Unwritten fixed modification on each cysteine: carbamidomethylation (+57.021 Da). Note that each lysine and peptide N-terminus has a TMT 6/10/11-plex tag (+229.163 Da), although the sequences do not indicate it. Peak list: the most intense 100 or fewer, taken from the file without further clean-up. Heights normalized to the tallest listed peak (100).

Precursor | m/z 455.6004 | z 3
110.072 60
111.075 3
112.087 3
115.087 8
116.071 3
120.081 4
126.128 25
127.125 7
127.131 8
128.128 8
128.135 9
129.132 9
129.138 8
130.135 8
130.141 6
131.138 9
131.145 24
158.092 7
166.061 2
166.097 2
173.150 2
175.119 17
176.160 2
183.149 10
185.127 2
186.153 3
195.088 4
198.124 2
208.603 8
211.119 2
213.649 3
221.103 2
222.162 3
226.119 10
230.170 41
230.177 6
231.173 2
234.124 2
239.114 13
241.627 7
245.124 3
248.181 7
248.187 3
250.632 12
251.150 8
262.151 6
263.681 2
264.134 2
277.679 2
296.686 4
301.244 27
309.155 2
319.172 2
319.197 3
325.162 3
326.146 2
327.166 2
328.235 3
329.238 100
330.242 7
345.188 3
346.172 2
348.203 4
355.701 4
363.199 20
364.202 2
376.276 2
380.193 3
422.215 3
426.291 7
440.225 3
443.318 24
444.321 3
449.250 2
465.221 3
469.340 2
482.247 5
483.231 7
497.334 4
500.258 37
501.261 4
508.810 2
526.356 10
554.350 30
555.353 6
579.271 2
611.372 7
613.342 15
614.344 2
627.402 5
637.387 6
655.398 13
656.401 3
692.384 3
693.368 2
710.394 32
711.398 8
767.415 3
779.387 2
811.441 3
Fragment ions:
b1: 329.24
Imm-H: 110.07
intact tag: 230.17
y4: 500.26
y6: 710.39
b3: 554.35
a1: 301.24
tag reporter: 126.13
tag reporter: 131.15
y3: 363.20
y1: 175.12
y5: 613.34
internal HT: 239.11
b4: 655.40
y4^2: 250.63
internal PQ: 226.12
a3: 526.36
tag reporter: 129.13
tag reporter: 128.14
tag reporter: 131.14
tag reporter: 127.13
tag reporter: 129.14
internal LH: 251.15
tag reporter: 130.14
tag reporter: 128.13
y6 iso1: 711.40
tag reporter: 127.13
b1 iso1: 330.24
y4-NH3: 483.23
y1-NH3: 158.09
b2: 426.29
y4-H2O^2: 241.63
y2: 262.15
tag reporter: 130.14
b3 iso1: 555.35
b4-H2O: 637.39
y4-H2O: 482.25
a4: 627.40
y4 iso1: 501.26
internal PLH: 348.20
y6^2: 355.70
y3-H2O: 345.19
Imm-R-NH3: 112.09
y6-H2O: 692.38
y7: 811.44
b4 iso1: 656.40
Imm-H iso1: 111.08
y2-NH3: 245.12
internal HT-CO: 211.12
y6-NH3: 693.37
y3 iso1: 364.20
internal PQT: 327.17
internal HT-H2O: 221.10
internal PQT-H2O: 309.16
y5 iso1: 614.34
intact tag iso1: 231.17
y3-NH3: 346.17
internal TPLH: 449.25
internal HTS: 326.15
internal PQ-CO: 198.12
Possible peptides:
#1 VPQTPLHTSR - very high
Modifications: only the fixed ones
Molecular formula: C57[13C]4H102N17[15N]O17
Monoisotopic mass: 1363.7775 Da
Precursor mass error: +1.4 ppm
Share of listed intensity explained: 82%
Cleavages seen: 9 of 9
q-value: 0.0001
Protein's organism: Homo sapiens
Measured neutral mass: 1363.779 Da
Order not shown by the fragments: none

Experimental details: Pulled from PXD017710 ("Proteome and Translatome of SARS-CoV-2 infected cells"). The sample was sourced from Homo sapiens. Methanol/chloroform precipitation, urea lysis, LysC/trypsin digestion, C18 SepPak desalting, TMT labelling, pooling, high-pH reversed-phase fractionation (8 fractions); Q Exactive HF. The digest was prepared with trypsin. The fragmentation method was HCD, and the measurements were made on Q Exactive HF.